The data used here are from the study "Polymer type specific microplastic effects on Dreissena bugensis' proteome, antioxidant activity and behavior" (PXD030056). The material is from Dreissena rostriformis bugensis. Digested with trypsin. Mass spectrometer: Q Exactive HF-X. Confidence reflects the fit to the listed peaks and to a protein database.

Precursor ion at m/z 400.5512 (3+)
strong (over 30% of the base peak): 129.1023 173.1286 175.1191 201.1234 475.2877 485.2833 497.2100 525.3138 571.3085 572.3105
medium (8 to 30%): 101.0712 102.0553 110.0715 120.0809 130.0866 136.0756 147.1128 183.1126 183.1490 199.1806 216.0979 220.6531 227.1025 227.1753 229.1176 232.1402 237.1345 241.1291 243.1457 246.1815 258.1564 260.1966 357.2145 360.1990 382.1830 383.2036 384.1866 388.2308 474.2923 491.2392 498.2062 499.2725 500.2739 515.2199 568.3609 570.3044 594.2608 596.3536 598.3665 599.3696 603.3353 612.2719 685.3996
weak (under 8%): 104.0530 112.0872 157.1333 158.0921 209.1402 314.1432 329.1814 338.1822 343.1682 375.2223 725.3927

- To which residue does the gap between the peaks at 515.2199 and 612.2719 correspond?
  The step is 97.0520; proline (P) has residue mass 97.0528 and matches it.

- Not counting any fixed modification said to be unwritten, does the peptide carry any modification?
  None.

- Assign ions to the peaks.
  147.1128	y1 +K
260.1966	y2 +L
475.2877	y4 +TN
515.2199	b4
612.2719	b5 +P
129.1023	y1-H2O
130.0866	y1-NH3
357.2145	y3-NH3
382.1830	b3-H2O
497.2100	b4-H2O
594.2608	b5-H2O
102.0553	a1
216.0979	a2
329.1814	internal ITN
112.0872	Imm-R-NH3

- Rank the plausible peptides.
  ENRDPITNLK
Assignment confidence: confident

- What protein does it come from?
  pyruvate dehydrogenase (acetyl-transferring) (DPMN_043277, A0A9D4HXP1, Dreissena polymorpha), residues 208 to 217.

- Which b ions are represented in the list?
  b4 and b5.